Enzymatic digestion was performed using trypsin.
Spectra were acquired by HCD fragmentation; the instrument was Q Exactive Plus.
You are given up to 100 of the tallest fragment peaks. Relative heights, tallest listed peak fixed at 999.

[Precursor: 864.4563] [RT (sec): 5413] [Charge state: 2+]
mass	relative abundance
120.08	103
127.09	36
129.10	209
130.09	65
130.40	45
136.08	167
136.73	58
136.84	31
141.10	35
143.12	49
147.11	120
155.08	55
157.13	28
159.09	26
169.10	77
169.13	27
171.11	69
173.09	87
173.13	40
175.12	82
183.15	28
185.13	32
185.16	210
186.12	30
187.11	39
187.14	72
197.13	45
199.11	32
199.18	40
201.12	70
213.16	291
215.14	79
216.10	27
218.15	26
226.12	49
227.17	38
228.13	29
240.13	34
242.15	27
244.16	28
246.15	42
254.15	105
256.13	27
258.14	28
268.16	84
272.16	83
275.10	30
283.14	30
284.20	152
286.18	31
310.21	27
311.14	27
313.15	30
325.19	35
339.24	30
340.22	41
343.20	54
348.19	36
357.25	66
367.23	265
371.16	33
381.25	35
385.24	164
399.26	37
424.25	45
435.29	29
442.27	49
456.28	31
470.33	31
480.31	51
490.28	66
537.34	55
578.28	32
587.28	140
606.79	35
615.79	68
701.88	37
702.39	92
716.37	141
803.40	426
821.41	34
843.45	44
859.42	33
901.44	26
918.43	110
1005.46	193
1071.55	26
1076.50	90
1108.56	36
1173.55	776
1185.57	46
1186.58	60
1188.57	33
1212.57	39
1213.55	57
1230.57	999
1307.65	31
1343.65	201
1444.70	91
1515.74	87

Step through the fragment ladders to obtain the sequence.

The neutral mass calculated from the precursor m/z 864.4563 and charge 2+ is 1726.898 Da.

The y-ion series, read from the C-terminus, with a start of 19.018 (water plus a proton):
y1 175.12: +156.10 = R
y2 246.15: +71.03 = A
y4 490.28: +244.13 = possibly F + P, or L/I + M (order not shown)
y6 716.37: +226.09 = possibly E + P (order not shown)
y7 803.40: +87.03 = S
y8 918.43: +115.03 = maybe D
y9 1005.46: +87.03 = S
y10 1076.50: +71.04 = A
y11 1173.55: +97.05 = P
y12 1230.57: +57.02 = G
y13 1343.65: +113.08 = L/I
y14 1444.70: +101.05 = T
y15 1515.74: +71.04 = A
Subtracting the last y ion from MH+: 212.17 = possibly L/I + V (order not shown)

Stepping through the b ions from the N-terminus, beginning from a proton (1.007):
b2 213.16: +212.15 = possibly L/I + V (order not shown)
b3 284.20: +71.04 = A
b4 385.24: +101.04 = T

These steps get as far as [gap 212.15]ATLGPAS[gap 115.03]S[gap 226.09][gap 244.13]AR, leaving the gaps open. Any L could be I.

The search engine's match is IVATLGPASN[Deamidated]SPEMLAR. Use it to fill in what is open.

IV weighs 212.152, for the gap of 212.15.
N[Deamidated] weighs 115.027, for the gap of 115.03.
PE weighs 226.095, for the gap of 226.09.
ML weighs 244.125, for the gap of 244.13.
The peptide's calculated mass is 1726.892 Da.

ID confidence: very high
Peak identities:
1230.57: y12
1173.55: y11
803.40: y7
213.16: b2
367.23: b4-H2O
185.16: a2
1343.65: y13
1005.46: y9
385.24: b4
284.20: b3
716.37: y6
587.28: y11^2
918.43: y8
254.15: internal VAT-H2O
1444.70: y14
1076.50: y10
173.09: internal AT
1515.74: y15
268.16: internal LGP
272.16: internal VAT
175.12: y1
215.14: internal TL
169.10: internal PA
187.14: internal TL-CO
171.11: internal VA
615.79: y12^2
357.25: a4
490.28: y4
1213.55: y12-NH3
155.08: internal GP
537.34: b6-H2O
343.20: internal ATLG
480.31: b5-H2O
226.12: internal GPA
143.12: internal VA-CO
197.13: internal TL-H2O
246.15: y2
1212.57: y12-H2O
127.09: internal GP-CO
606.79: y12-H2O^2
141.10: internal PA-CO
371.16: internal PASN[Deamidated]
578.28: y11-H2O^2
185.13: internal LA
286.18: internal ATL
313.15: internal GPAS
157.13: internal LA-CO
256.13: internal PAS